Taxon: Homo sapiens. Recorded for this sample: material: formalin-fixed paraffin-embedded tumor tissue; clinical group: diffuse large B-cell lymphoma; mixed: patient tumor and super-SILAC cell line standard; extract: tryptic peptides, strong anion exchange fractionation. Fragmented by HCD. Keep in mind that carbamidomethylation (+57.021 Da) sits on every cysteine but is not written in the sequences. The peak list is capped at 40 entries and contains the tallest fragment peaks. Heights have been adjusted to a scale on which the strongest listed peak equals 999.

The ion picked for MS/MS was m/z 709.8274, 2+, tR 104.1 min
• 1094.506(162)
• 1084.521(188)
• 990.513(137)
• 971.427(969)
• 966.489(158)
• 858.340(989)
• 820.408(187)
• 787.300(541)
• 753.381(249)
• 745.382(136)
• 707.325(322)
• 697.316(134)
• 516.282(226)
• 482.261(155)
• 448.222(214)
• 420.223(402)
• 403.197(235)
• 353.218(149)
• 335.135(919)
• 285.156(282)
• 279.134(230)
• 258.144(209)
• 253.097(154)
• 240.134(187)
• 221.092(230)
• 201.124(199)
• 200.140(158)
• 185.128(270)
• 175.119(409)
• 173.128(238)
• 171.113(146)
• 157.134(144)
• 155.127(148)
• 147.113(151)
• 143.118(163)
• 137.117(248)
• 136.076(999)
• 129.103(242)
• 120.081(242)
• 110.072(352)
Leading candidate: YGNILASCSYDR, probability 99%
PTMs: only the fixed ones; Molecular formula: C60H91N17O21S; Calculated mass: 1417.6296 Da; Precursor mass error: +7.5 ppm; Protein match: Protein SEC13 homolog (SEC13, P55735); Species: Homo sapiens; Observed mass: 1417.640 Da
Annotation: 136.076 [imm. Y], 157.134 [int LA-CO], 175.119 [y1], 185.128 [int LA], 221.092 [b2], 285.156 [int GNI], 335.135 [b3], 420.223 [a4], 448.222 [b4], 787.300 [y6], 858.340 [y7], 971.427 [y8], 1084.521 [y9]